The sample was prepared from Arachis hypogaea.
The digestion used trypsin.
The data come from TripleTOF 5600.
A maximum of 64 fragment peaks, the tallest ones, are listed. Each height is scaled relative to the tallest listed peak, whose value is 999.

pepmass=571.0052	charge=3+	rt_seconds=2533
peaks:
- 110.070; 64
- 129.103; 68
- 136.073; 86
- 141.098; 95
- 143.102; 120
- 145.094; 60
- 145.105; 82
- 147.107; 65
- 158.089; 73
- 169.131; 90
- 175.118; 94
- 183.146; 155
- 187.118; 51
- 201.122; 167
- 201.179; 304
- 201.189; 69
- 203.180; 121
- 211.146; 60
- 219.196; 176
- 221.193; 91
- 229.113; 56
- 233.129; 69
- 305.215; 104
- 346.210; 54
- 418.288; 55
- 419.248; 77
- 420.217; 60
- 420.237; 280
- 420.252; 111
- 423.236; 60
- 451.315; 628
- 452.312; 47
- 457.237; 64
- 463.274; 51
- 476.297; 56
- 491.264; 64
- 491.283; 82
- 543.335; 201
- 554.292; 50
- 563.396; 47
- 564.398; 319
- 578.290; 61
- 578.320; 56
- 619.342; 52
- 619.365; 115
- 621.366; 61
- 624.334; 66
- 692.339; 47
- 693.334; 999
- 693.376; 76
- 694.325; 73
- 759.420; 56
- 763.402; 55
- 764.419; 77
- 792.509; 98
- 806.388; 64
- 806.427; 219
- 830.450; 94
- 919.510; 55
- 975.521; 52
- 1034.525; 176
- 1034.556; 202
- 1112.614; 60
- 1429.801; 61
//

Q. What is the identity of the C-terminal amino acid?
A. Lysine, i.e. K.

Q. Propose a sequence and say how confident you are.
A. [iTRAQ8plex]-DASDILDILK[iTRAQ8plex]
Confidence in the match: 99%

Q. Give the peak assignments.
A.
693.334 → b4+
451.315 → y1+
564.398 → y2+
420.237 → b1+
806.427 → b5+
1034.525 → b7+
792.509 → y4+
491.283 → b2+
919.510 → b6+
463.274 → a2+

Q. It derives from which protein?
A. Uncharacterized protein (Ahy_B03g065430, A0A445A1L1), residues 25 to 34; it is shared, with other genes numbering 1.

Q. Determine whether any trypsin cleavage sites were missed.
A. None present.

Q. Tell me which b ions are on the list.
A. b1, b2, b4, b5, b6 and b7.